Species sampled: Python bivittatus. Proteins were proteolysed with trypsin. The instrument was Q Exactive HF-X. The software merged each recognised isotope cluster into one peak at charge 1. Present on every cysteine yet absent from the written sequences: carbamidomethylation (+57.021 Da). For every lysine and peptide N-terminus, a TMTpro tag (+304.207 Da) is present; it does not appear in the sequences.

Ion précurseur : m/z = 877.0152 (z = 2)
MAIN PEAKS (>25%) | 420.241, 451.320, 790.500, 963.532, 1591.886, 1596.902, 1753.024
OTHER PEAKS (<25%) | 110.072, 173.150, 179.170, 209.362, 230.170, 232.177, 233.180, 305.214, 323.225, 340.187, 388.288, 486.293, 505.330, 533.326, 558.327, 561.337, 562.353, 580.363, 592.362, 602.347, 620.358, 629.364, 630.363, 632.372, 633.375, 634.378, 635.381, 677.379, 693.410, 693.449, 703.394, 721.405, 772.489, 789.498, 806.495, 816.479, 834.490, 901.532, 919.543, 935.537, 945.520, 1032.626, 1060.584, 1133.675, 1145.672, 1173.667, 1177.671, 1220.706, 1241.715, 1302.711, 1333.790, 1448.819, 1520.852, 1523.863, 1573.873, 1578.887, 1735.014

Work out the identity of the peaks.
y1 +K (451.32), y2 +E (580.36), y3 +L (693.45), y4 +P (790.50), y5 +E (919.54), y6 +I (1032.63), y7 +T (1133.68), y8 +S (1220.71), y9 +L (1333.79), b1 +D (420.24), b2 +L (533.33), b3 +S (620.36), b4 +T (721.41), b5 +I (834.49), b6 +E (963.53), b7 +P (1060.58), b8 +L (1173.67), b9 +E (1302.71), y2-H2O (562.35), y4-H2O (772.49), y5-H2O (901.53), b3-H2O (602.35), b4-H2O (703.39), b5-H2O (816.48), b6-H2O (945.52), a2 (505.33), a3 (592.36), a4 (693.41), a5 (806.50), a6 (935.54), a8 (1145.67), precursor (1753.02), int IEP (340.19), whole tag (305.21)

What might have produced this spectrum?
1. DLSTIEPLEK, probability 99%

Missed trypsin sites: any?
Zero missed sites.

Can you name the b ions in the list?
b1, b2, b3, b4, b5, b6, b7, b8 and b9.